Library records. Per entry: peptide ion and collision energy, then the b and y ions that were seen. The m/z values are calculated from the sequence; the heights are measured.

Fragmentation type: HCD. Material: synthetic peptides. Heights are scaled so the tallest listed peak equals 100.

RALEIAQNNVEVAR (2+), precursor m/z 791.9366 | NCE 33
1) 175.119|100 [y1]
2) 345.224|67 [y3]
3) 470.272|67 [b4]
4) 505.773|33 [b9++]
5) 1000.517|33 [y9]
6) 1113.601|67 [y10]
7) 1238.649|67 [b11]

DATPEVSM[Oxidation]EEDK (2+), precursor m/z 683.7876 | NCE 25
1) 187.071|11 [b2]
2) 262.140|2 [y2]
3) 288.119|15 [b3]
4) 540.232|100 [y9++]
5) 590.756|17 [y10++]
6) 613.283|1 [b6]
7) 667.260|1 [y5]
8) 754.292|8 [y6]
9) 853.361|5 [y7]
10) 982.403|3 [y8]
11) 1079.456|30 [y9]

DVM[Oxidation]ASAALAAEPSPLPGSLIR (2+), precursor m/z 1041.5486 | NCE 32
1) 175.119|6 [y1]
2) 215.103|2 [b2]
3) 288.203|2 [y2]
4) 362.138|15 [b3]
5) 401.287|1 [y3]
6) 433.175|11 [b4]
7) 520.207|4 [b5]
8) 591.244|6 [b6]
9) 642.393|22 [y6]
10) 662.281|23 [b7]
11) 775.365|11 [b8]
12) 846.403|11 [b9]
13) 852.530|7 [y8]
14) 917.440|5 [b10]
15) 939.562|3 [y9]
16) 1036.615|100 [y10]
17) 1046.482|1 [b11]
18) 1165.658|22 [y11]
19) 1236.695|30 [y12]
20) 1307.732|31 [y13]
21) 1420.816|13 [y14]
22) 1491.853|9 [y15]
23) 1562.890|4 [y16]
24) 1649.922|2 [y17]
25) 1720.959|1 [y18]

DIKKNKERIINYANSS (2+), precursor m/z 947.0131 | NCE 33
1) 193.082|16 [y2]
2) 229.118|8 [b2]
3) 307.125|16 [y3]
4) 357.213|6 [b3]
5) 378.162|7 [y4]
6) 485.308|17 [b4]
7) 506.799|9 [b8++]
8) 541.225|12 [y5]
9) 563.341|10 [b9++]
10) 599.351|19 [b5]
11) 619.883|14 [b10++]
12) 655.268|7 [y6]
13) 676.904|49 [b11++]
14) 727.446|9 [b6]
15) 758.436|73 [b12++]
16) 768.910|14 [y13++]
17) 793.954|100 [b13++]
18) 832.958|37 [y14++]
19) 850.976|91 [b14++]
20) 856.489|5 [b7]
21) 889.500|38 [y15++]
22) 894.492|56 [b15++]
23) 1012.590|15 [b8]
24) 1037.537|19 [y9]
25) 1125.674|12 [b9]
26) 1166.580|27 [y10]
27) 1238.758|29 [b10]
28) 1294.675|23 [y11]
29) 1352.801|14 [b11]
30) 1408.718|33 [y12]
31) 1536.813|10 [y13]

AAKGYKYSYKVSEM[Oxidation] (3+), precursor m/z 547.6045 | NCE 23
1) 143.081|16 [b2]
2) 166.053|72 [y1]
3) 271.176|4 [b3]
4) 295.096|5 [y2]
5) 310.182|8 [b6++]
6) 382.128|8 [y3]
7) 391.713|38 [b7++]
8) 435.229|18 [b8++]
9) 481.196|4 [y4]
10) 491.261|23 [b5]
11) 511.729|23 [y8++]
12) 516.761|29 [b9++]
13) 575.776|5 [y9++]
14) 580.809|14 [b10++]
15) 609.291|23 [y5]
16) 619.356|31 [b6]
17) 630.343|19 [b11++]
18) 657.308|6 [y10++]
19) 673.859|16 [b12++]
20) 685.818|100 [y11++]
21) 738.380|85 [b13++]
22) 749.866|62 [y12++]
23) 772.355|22 [y6]
24) 785.385|8 [y13++]
25) 859.387|40 [y7]
26) 1022.450|14 [y8]

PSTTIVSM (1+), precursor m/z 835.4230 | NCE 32
1) 185.092|34 [b2]
2) 286.140|45 [b3]
3) 387.187|100 [b4]
4) 500.271|89 [b5]
5) 599.340|32 [b6]

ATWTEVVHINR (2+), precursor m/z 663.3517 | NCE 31
1) 173.092|12 [b2]
2) 175.119|25 [y1]
3) 289.162|22 [y2]
4) 319.690|2 [y5++]
5) 359.171|5 [b3]
6) 369.224|3 [y6++]
7) 402.246|24 [y3]
8) 433.746|9 [y7++]
9) 460.219|6 [b4]
10) 484.270|28 [y8++]
11) 539.305|78 [y4]
12) 577.309|45 [y9++]
13) 589.262|7 [b5]
14) 627.833|16 [y10++]
15) 638.373|83 [y5]
16) 688.330|6 [b6]
17) 737.442|68 [y6]
18) 787.398|2 [b7]
19) 866.484|73 [y7]
20) 924.457|5 [b8]
21) 967.532|100 [y8]
22) 1037.542|2 [b9]
23) 1151.584|1 [b10]
24) 1153.611|27 [y9]

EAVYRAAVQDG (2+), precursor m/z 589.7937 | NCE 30
1) 191.066|66 [y2]
2) 201.087|52 [b2]
3) 300.155|16 [b3]
4) 319.125|36 [y3]
5) 381.201|5 [b7++]
6) 418.193|8 [y4]
7) 430.735|3 [b8++]
8) 489.230|2 [y5]
9) 494.764|3 [b9++]
10) 552.278|3 [b10++]
11) 560.267|1 [y6]
12) 619.320|12 [b5]
13) 690.357|12 [b6]
14) 716.369|16 [y7]
15) 761.394|46 [b7]
16) 860.462|100 [b8]
17) 879.432|46 [y8]
18) 978.500|30 [y9]
19) 988.521|37 [b9]
20) 1049.537|4 [y10]

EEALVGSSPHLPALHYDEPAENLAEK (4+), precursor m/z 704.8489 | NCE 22
1) 259.092|4 [b2]
2) 330.130|2 [b3]
3) 443.214|1 [b4]
4) 682.009|1 [y18+++]
5) 705.344|34 [b20+++]
6) 711.020|2 [y19+++]
7) 740.031|4 [y20+++]
8) 759.038|100 [y21+++]
9) 792.061|55 [y22+++]
10) 829.755|9 [y23+++]
11) 848.912|2 [y15++]
12) 853.434|14 [y24+++]
13) 871.452|1 [y8]

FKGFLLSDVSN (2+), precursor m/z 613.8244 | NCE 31
1) 133.061|83 [y1]
2) 220.093|100 [y2]
3) 276.171|10 [b2]
4) 319.161|5 [y3]
5) 333.192|2 [b3]
6) 454.747|6 [b8++]
7) 480.261|4 [b4]
8) 521.220|4 [y5]
9) 547.798|2 [b10++]
10) 593.345|19 [b5]
11) 634.304|4 [y6]
12) 706.429|21 [b6]
13) 793.461|8 [b7]
14) 894.457|5 [y8]
15) 908.488|45 [b8]
16) 1007.556|24 [b9]
17) 1094.588|14 [b10]

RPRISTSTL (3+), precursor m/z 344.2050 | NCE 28
1) 132.102|100 [y1]
2) 205.635|7 [b3++]
3) 233.150|7 [y2]
4) 254.161|7 [b2]
5) 305.693|10 [b5++]
6) 356.217|34 [b6++]
7) 399.733|79 [b7++]
8) 437.753|14 [y8++]
9) 450.257|97 [b8++]
10) 508.261|3 [y5]
11) 711.426|7 [b6]